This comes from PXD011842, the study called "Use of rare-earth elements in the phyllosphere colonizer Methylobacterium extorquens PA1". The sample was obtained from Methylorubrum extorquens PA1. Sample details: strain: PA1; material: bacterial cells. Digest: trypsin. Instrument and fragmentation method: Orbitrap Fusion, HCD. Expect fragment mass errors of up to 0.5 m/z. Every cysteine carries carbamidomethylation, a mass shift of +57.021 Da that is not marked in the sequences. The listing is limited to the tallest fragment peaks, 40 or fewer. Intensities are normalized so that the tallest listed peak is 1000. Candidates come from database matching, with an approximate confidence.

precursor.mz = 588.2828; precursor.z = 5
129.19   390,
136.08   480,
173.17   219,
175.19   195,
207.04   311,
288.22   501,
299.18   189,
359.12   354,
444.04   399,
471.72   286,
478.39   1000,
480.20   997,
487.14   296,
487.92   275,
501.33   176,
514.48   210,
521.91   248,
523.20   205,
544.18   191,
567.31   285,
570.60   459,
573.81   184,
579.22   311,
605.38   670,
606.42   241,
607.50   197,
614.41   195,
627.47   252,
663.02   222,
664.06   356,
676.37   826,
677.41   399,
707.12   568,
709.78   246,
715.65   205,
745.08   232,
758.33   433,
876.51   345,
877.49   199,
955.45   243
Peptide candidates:
1) ISAVQKDEN(+0.98)GADKQVNSIYMMSHSGAR: very low
Neutral mass: 2936.378 Da
Identified fragments: 136.08 [imm(Y)], 173.17 [a2], 175.19 [y1], 567.31 [b16^3], 570.60 [y15^3], 614.41 [y6], 627.47 [b6], 876.51 [y8], 877.49 [y8+i]